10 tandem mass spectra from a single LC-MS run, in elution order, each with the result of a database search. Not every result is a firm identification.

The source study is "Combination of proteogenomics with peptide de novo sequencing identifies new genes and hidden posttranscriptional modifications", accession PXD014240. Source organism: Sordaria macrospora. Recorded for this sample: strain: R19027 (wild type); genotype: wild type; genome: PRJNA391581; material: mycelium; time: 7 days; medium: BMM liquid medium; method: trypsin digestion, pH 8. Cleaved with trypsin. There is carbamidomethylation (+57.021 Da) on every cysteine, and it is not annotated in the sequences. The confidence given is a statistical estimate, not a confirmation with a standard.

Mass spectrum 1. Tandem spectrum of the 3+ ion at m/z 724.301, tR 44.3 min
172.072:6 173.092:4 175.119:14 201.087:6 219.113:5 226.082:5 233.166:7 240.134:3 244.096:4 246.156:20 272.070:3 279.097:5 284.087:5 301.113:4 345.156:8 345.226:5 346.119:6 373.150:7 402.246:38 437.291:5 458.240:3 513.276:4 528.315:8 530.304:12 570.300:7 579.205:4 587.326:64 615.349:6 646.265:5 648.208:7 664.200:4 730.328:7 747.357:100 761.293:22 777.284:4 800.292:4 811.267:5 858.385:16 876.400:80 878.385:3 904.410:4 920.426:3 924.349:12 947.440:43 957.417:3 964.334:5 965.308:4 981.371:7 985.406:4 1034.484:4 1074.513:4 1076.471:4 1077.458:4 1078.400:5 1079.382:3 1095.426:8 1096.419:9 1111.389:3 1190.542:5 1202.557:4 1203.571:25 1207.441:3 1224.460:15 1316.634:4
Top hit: LFD[Dehydrated]GACDYGNEAECGQGVAR
How sure: 65%
Lower-ranked matches: LFDGACD[Dehydrated]YGNEAECGQGVAR - 15%
Interpreted peaks for the leading candidate: internal-GN (172.072); internal-EA-CO (173.092); y1 (175.119); internal-EA (201.087); internal-D[Dehydrated]GA (226.082); a2 (233.166); y2 (246.156); internal-DY (279.097); internal-GNE (301.113); y3 (345.226); internal-CGQ (346.119); internal-FD[Dehydrated]GA (373.150); y4 (402.246); y5-NH3 (513.276); y5 (530.304); y6-NH3 (570.300); y6 (587.326); b6 (646.265); y7-NH3 (730.328); y7 (747.357); b7 (761.293); y8-H2O (858.385); y8 (876.400); b8 (924.349); y9 (947.440); b9 (981.371); y10 (1076.471); b10-NH3 (1078.400); b10 (1095.426); b11-NH3 (1207.441); b11 (1224.460)

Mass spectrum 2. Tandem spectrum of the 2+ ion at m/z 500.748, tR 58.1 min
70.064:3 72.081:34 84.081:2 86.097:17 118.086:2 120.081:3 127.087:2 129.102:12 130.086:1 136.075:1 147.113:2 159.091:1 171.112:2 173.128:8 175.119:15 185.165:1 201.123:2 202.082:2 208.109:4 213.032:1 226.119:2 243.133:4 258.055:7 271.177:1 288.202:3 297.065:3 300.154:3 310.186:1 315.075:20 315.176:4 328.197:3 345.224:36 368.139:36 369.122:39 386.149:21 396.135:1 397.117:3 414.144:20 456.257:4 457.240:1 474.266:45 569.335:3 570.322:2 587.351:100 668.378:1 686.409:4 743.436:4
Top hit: CN[Ammonia-loss]GVLEGIR
How sure: 90%
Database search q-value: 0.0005
Interpreted peaks: Imm-V (72.081); Imm-L/I (86.097); internal-GI (171.112); y1 (175.119); internal-LE (243.133); b2 (258.055); y2-NH3 (271.177); y2 (288.202); b3-H2O (297.065); internal-LEG (300.154); b3 (315.075); y3-NH3 (328.197); y3 (345.224); a4 (386.149); b4-H2O (396.135); b4-NH3 (397.117); b4 (414.144); y4-H2O (456.257); y4-NH3 (457.240); y4 (474.266); y5-H2O (569.335); y5-NH3 (570.322); y5 (587.351); y6 (686.409); y7 (743.436)

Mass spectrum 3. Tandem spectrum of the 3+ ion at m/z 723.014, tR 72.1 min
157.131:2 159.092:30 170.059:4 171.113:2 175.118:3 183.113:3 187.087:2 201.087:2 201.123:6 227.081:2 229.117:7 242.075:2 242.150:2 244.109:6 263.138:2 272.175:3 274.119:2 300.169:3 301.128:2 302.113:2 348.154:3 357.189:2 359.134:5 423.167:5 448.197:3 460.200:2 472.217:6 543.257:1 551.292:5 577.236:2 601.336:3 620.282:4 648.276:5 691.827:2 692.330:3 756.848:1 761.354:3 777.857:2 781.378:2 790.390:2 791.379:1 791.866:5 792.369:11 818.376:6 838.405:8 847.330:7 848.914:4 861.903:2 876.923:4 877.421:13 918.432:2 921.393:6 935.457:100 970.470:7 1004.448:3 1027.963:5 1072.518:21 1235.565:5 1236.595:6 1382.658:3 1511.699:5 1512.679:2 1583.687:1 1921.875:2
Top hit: IDWGLAEFYHPGTEYNVR
How sure: 99%
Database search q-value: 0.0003
Interpreted peaks: Imm-W (159.092); internal-GL (171.113); y1 (175.118); internal-AE (201.087); a2 (201.123); b2 (229.117); internal-GLA (242.150); internal-WG (244.109); internal-DW-CO (274.119); internal-YH (301.128); internal-DW (302.113); internal-AEF (348.154); internal-WGL (357.189); internal-DWG (359.134); internal-FYH (448.197); b4 (472.217); y4 (551.292); internal-EFYH (577.236); y11²⁺ (691.827); y6 (781.378); y13²⁺ (791.866); y7 (838.405); y15²⁺ (876.923); y8-NH3 (918.432); y8 (935.457); y9 (1072.518); y10 (1235.565); y11 (1382.658); y12 (1511.699); y16-NH3 (1921.875)

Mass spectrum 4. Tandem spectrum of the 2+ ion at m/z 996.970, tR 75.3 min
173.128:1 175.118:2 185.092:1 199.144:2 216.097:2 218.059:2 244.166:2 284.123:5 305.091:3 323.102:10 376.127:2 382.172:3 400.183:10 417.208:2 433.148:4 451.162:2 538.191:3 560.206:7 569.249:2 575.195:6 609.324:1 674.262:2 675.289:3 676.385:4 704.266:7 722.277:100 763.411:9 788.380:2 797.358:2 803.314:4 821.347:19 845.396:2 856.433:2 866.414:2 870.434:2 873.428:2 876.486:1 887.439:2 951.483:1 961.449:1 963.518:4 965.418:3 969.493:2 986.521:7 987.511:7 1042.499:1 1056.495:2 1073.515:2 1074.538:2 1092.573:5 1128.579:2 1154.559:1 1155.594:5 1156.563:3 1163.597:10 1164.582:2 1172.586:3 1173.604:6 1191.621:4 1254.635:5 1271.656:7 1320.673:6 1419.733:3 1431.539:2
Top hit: VVLDTGSSNLWVPSSQCGS
How sure: 90%
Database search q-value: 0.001
Interpreted peaks: internal-PS (185.092); b2 (199.144); internal-SQ (216.097); internal-CG (218.059); y3-H2O (305.091); y3 (323.102); internal-SQC (376.127); internal-PSSQ (400.183); y4-H2O (433.148); y4 (451.162); y5 (538.191); y7-H2O (704.266); y7 (722.277); y8 (821.347); b9 (873.428); b10-NH3 (969.493); b10 (986.521); b11 (1172.586); b12-NH3 (1254.635); b12 (1271.656)

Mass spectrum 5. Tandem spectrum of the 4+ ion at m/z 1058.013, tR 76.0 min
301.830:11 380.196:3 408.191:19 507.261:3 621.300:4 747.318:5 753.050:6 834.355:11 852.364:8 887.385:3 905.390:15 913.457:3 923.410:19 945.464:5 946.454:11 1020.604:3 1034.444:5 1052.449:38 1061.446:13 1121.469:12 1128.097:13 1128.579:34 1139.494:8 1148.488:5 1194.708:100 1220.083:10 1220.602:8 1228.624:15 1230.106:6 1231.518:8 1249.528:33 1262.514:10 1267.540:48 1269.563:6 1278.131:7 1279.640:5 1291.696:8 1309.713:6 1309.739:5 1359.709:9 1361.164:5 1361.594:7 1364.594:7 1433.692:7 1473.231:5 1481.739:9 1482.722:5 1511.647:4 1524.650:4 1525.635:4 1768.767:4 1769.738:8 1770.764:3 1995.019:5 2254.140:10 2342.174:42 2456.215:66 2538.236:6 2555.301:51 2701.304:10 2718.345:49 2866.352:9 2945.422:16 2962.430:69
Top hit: YPTAGTSSSAESQPFYVNSPYGICFAHN[Deamidated]GNLINAPALRR
How sure: 70%
Lower-ranked matches: PYTAGTSSSAESQPFYVNSPYGICFAHN[Deamidated]GNLINAPALRR - 5%
Interpreted peaks for the leading candidate: internal-PFY (408.191); internal-PFYV (507.261); internal-PFYVN (621.300); b8-H2O (747.318); b9-H2O (834.355); b9 (852.364); b10-H2O (905.390); b10 (923.410); b11-H2O (1034.444); b11 (1052.449); b12-H2O (1121.469); y20²⁺ (1128.097); b12 (1139.494); y11 (1194.708); y22-NH3²⁺ (1220.083); y22²⁺ (1228.624); b13-H2O (1249.528); b13 (1267.540); y23²⁺ (1278.131); y12 (1309.739); b14 (1364.594); y26-NH3²⁺ (1473.231); y26²⁺ (1481.739); b15 (1511.647); y18 (1995.019); y21 (2342.174); y22 (2456.215); y23-NH3 (2538.236); y23 (2555.301); y24-NH3 (2701.304); y24 (2718.345); y26-NH3 (2945.422); y26 (2962.430)

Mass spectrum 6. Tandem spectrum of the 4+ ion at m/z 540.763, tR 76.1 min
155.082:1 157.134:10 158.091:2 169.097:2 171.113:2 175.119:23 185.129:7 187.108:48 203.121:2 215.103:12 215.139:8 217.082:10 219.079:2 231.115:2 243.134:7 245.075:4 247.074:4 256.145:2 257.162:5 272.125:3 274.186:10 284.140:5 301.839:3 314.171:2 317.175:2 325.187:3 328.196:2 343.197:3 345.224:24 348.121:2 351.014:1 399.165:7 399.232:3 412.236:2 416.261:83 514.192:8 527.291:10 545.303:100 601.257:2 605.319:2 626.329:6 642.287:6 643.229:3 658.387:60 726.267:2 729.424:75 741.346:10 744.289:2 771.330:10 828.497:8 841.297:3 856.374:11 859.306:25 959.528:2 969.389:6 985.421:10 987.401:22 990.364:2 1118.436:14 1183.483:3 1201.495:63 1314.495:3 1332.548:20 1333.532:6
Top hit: DVKPWDDETDMVALEAAVR
How sure: 99%
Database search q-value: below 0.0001
Interpreted peaks: internal-AL-CO (157.134); y1-NH3 (158.091); internal-VA (171.113); y1 (175.119); internal-AL (185.129); a2 (187.108); internal-MV-CO (203.121); b2 (215.103); internal-LE-CO (215.139); internal-TD (217.082); internal-DM-CO (219.079); internal-MV (231.115); internal-LE (243.134); internal-DE (245.075); internal-DM (247.074); internal-PW-CO (256.145); y2-NH3 (257.162); internal-EAA (272.125); y2 (274.186); internal-PW (284.140); internal-ALE (314.171); b3-H2O (325.187); y3-NH3 (328.196); b3 (343.197); y3 (345.224); internal-TDM (348.121); internal-PWD (399.165); y4-NH3 (399.232); internal-KPW (412.236); y4 (416.261); internal-PWDD (514.192); y5-H2O (527.291); y5 (545.303); b10²⁺ (601.257); b5 (626.329); y6 (658.387); y7 (729.424); y8 (828.497); b7 (856.374); y9 (959.528); b8 (985.421); b10-H2O (1183.483); b10 (1201.495); b11 (1332.548)

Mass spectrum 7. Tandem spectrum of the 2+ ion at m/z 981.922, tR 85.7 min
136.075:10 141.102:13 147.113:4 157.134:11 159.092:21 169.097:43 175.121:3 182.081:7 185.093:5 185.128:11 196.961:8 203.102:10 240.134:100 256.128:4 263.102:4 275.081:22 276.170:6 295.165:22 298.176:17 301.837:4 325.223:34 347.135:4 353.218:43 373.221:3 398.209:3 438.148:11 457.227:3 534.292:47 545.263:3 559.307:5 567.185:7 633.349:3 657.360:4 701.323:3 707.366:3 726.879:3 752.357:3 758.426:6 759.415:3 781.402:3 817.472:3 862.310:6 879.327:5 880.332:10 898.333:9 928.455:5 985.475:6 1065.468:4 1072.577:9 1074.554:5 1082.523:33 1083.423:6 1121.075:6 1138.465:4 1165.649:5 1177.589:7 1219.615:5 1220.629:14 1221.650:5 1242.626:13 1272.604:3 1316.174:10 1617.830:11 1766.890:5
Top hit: NCYESGSVWSCVPAAIY
How sure: 99%
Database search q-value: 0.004
Interpreted peaks: Imm-Y (136.075); Imm-W (159.092); y1 (182.081); internal-PAA (240.134); b2 (275.081); y2 (295.165); internal-PAAI (353.218); b3 (438.148); y5 (534.292); b4 (567.185); b8-H2O (879.327); b9 (1083.423)

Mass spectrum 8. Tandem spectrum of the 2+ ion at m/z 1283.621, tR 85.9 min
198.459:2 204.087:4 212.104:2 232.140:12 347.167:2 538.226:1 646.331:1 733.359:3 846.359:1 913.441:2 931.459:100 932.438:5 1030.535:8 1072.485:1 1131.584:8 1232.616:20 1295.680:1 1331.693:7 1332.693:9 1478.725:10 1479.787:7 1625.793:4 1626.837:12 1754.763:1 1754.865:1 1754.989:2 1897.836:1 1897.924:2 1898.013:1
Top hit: NAGPNTNGSQFFVTTVPTSWLDGR
How sure: 90%
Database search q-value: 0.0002
Interpreted peaks: internal-PN (212.104); y2 (232.140); y3 (347.167); b6-NH3 (538.226); y5 (646.331); y6 (733.359); y8-H2O (913.441); y8 (931.459); y9 (1030.535); y10 (1131.584); y11 (1232.616); y12 (1331.693); y12 iso1 (1332.693); y17 (1897.924)

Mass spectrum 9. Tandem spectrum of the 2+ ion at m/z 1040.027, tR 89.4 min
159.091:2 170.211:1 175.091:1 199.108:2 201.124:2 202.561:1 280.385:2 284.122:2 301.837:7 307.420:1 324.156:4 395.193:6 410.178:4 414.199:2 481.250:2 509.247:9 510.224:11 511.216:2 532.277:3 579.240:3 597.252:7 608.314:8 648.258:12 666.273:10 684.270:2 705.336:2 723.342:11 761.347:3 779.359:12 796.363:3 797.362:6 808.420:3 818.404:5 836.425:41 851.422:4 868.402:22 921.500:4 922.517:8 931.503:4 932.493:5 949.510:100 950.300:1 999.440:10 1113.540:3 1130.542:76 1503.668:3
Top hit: HSNAVVDILPPEADSSIAML
How sure: 90%
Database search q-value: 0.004
Interpreted peaks: internal-SI (201.124); internal-PPE (324.156); internal-PPEA (395.193); b4 (410.178); a5 (481.250); b5 (509.247); internal-PPEADS (597.252); b6 (608.314); b7-H2O (705.336); b7 (723.342); b8 (836.425); b9-H2O (931.503); b9 (949.510); y11 (1130.542)

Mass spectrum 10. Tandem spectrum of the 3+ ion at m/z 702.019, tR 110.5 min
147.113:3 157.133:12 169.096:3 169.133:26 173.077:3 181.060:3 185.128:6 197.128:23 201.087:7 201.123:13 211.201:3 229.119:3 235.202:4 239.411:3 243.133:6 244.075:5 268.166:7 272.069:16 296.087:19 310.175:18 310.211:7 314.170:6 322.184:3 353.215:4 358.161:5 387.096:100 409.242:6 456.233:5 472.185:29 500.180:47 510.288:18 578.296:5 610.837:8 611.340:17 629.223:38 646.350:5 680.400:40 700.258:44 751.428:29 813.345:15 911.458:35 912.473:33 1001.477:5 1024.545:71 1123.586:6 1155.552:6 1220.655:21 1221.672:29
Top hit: [Glu->pyro-Glu]-ECDLEAIAPVLCAGITVYK
How sure: 75%
Interpreted peaks: y1 (147.113); internal-AI-CO (157.133); internal-AP (169.096); internal-PV-CO (169.133); internal-AI (185.128); internal-PV (197.128); internal-EA (201.087); internal-TV (201.123); internal-DL (229.119); internal-LE (243.133); a2 (244.075); internal-APV (268.166); b2 (272.069); y2 (310.175); internal-PVL (310.211); internal-LEA (314.170); internal-AIAP (353.215); internal-DLE (358.161); b3 (387.096); y3 (409.242); y8²⁺ (456.233); a4 (472.185); b4 (500.180); y4 (510.288); y11²⁺ (610.837); b5 (629.223); y12²⁺ (646.350); y6 (680.400); b6 (700.258); y7 (751.428); b7 (813.345); y8 (911.458); y9 (1024.545); y11 (1220.655)